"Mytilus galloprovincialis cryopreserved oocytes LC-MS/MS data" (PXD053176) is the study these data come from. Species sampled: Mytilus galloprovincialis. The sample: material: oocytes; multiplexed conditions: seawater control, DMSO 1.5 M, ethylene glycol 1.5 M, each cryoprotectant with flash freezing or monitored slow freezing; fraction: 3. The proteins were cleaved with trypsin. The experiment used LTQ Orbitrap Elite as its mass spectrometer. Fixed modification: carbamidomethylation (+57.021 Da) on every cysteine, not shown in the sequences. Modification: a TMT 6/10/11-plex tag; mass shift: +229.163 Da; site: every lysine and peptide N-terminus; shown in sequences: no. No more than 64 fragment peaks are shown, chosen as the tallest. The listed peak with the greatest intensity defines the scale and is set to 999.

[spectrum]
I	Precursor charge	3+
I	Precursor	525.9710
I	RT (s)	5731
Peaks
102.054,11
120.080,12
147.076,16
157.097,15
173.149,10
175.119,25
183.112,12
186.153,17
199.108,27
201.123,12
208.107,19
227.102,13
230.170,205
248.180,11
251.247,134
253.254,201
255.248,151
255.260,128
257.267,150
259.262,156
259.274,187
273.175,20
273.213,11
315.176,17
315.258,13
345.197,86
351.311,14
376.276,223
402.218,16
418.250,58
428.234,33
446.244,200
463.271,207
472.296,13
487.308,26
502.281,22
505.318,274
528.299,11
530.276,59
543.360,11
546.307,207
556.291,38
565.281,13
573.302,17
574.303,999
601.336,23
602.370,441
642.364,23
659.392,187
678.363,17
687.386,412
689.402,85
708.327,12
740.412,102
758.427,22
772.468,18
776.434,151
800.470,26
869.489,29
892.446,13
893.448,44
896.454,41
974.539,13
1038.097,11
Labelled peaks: 376.276 y1 +K | 505.318 y2 +E | 602.370 y3 +P | 689.402 y4 +S | 776.434 y5 +S | 345.197 b1 +D | 446.244 b2 +T | 574.303 b3 +Q | 687.386 b4 +L | 800.470 b5 +I | 974.539 b7 +SS | 487.308 y2-H2O | 758.427 y5-H2O | 428.234 b2-H2O | 556.291 b3-H2O | 869.489 b6-H2O | 418.250 a2 | 546.307 a3 | 659.392 a4 | 183.112 int(IS-H2O) | 199.108 int(PE-CO) | 201.123 int(IS) | 227.102 int(PE) | 102.054 immonium E | 230.170 intact tag
Match: DTQLISSPEK (near certain, 99%)
Formula: C63[13C]8H120N14[15N]2O23
Mass error: -0.6 ppm
Intensity explained: 66%
From protein: Vitellogenin (MGAL_10B083961, A0A8B6F3S5)
Residues: 1846-1855
Taxon: Mytilus galloprovincialis
Observed mass: 1574.891 Da
Order not fixed by the main ion series: none